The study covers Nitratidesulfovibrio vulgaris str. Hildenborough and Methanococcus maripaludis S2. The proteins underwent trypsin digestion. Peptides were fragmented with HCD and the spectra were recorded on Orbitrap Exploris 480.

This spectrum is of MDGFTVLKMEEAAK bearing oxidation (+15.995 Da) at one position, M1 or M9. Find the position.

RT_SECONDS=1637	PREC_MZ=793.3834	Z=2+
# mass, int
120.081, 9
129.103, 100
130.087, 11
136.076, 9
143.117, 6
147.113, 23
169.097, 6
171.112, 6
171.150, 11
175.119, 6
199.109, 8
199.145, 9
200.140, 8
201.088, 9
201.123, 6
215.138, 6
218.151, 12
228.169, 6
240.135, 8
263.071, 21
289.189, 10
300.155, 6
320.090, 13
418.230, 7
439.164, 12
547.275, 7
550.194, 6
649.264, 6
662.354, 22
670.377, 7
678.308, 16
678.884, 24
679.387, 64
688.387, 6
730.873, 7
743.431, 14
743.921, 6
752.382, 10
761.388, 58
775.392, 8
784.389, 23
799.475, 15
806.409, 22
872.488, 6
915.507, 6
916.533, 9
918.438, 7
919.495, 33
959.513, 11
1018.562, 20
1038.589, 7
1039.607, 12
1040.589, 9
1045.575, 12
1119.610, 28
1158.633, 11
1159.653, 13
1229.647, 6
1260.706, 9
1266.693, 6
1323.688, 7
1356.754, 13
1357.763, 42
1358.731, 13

Fits M1, not M9: y7 at 806.409, y8 at 919.495 and y10 at 1119.610. The modification sits at M1, so the peptide is M[+15.9949]DGFTVLKMEEAAK.

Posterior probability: 99%
Peak labels: 120.081 -> imm F, 129.103 -> y1-H2O, 130.087 -> y1-NH3, 147.113 -> y1, 200.140 -> y2-H2O, 201.123 -> y2-NH3, 218.151 -> y2, 263.071 -> b2, 289.189 -> y3, 320.090 -> b3, 418.230 -> y4, 547.275 -> y5, 550.194 -> b5-H2O, 649.264 -> b6-H2O, 662.354 -> y12^2, 678.308 -> y6, 761.388 -> precursor-CH4SO^2, 806.409 -> y7, 919.495 -> y8, 1018.562 -> y9, 1119.610 -> y10, 1266.693 -> y11, 1323.688 -> y12